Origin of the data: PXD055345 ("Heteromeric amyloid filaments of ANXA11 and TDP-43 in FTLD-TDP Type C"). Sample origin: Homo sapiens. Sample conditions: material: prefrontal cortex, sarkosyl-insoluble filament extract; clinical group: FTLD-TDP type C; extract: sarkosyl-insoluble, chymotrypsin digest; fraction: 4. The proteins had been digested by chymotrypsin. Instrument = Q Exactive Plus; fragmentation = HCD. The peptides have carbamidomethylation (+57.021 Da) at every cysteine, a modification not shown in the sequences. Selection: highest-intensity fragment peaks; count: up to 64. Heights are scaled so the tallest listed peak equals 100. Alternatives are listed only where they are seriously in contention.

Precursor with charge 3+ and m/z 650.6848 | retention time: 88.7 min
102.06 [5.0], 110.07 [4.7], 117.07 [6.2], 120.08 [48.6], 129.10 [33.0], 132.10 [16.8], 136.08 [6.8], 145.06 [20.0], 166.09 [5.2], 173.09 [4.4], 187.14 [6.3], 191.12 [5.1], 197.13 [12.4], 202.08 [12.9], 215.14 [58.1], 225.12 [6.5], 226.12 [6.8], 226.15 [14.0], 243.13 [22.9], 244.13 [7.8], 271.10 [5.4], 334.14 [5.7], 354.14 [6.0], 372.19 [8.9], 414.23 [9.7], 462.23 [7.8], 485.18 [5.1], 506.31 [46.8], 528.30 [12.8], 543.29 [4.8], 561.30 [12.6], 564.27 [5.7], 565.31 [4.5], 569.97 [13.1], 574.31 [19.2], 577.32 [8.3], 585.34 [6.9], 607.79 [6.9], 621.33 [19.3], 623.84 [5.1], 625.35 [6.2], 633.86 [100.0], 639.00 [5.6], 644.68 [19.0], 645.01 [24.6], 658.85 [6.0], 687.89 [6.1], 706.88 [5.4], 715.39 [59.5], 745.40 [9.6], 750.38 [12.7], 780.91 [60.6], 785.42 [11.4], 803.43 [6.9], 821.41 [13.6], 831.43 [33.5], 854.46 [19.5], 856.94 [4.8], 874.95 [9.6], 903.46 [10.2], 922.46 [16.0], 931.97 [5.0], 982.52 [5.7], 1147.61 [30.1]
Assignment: ELFADKVPKTAEN[+0.9840]FRAL, 0.99
PTMs: deamidation on N13 | Monoisotopic mass: 1949.0258 Da | Precursor error: +3.5 ppm | Intensity explained: 56% | Bonds covered: 12 of 16 | Source protein: Peptidyl-prolyl cis-trans isomerase A (PPIA, P62937) | Measured neutral mass: 1949.033 Da | Residues whose order the peaks leave open: E1-L2, P8-K9, F14-A16
Identified fragments: 102.06 is a1 | 120.08 is imm(F) | 132.10 is y1 | 173.09 is internal TA | 197.13 is internal VP | 215.14 is a2 | 225.12 is b2-H2O | 226.15 is internal PK | 243.13 is b2 | 244.13 is internal DK | 334.14 is internal FAD | 372.19 is b3-H2O | 414.23 is internal ADKV | 462.23 is internal FADK | 506.31 is y4 | 569.97 is y15+++ | 574.31 is y10++ | 621.33 is y5 | 623.84 is y11++ | 644.68 is precursor-H2O+++ | 645.01 is precursor-NH3+++ | 687.89 is y12++ | 745.40 is y13++ | 750.38 is y6 | 780.91 is y14++ | 785.42 is b7-H2O | 803.43 is b7 | 821.41 is y7 | 854.46 is y15++ | 922.46 is y8 | 1147.61 is y10